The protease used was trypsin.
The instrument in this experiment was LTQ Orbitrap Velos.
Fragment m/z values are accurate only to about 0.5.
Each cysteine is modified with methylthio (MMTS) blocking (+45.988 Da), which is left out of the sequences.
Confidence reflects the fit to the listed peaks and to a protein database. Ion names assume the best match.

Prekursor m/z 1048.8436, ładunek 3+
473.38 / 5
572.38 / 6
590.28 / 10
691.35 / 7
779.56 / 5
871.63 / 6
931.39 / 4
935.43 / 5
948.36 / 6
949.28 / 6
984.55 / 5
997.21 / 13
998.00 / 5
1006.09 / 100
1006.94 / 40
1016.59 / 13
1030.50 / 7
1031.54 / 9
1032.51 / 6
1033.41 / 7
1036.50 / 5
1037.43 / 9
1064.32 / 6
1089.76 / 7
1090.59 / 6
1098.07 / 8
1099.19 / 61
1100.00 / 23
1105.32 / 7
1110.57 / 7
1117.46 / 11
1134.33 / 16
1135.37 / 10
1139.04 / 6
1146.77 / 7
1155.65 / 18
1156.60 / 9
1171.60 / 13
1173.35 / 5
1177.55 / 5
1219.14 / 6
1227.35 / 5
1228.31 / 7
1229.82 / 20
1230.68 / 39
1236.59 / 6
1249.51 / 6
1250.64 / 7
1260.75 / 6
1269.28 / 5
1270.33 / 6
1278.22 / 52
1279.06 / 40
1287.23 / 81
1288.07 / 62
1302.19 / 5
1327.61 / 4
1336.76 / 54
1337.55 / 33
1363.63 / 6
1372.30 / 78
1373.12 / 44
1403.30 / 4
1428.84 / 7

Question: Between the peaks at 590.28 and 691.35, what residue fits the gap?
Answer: The interval measures 101.07 and matches threonine (T), residue mass 101.05.

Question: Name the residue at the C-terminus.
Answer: K (lysine).

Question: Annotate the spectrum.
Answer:
473.38	b(5)
572.38	b(6)
590.28	y(6)
691.35	y(7)
779.56	y(15)(2+)
871.63	y(17)(2+)
931.39	b(9)-NH3
935.43	y(9)
948.36	b(9)
984.55	b(19)(2+)
997.21	y(20)-H2O(2+)
1006.09	y(20)(2+)
1099.19	y(21)(2+)
1117.46	b(10)-NH3
1134.33	b(10)
1135.37	b(10) isotope
1155.65	y(22)(2+)
1177.55	y(11)
1229.82	y(23)(2+)
1278.22	b(24)(2+)
1287.23	y(24)(2+)
1336.76	y(25)(2+)
1372.30	y(26)(2+)
1428.84	y(27)(2+)

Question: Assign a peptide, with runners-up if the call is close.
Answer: SSNIAVNCLWPATAIHTAAIEMLTGPDSSK
Estimated probability: 0.99
Alternatives: none

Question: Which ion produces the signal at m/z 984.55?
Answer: m/z 984.55 is b(19)(2+): the first 19 residues (SSNIAVNCLWPATAIHTAA), charge 2+.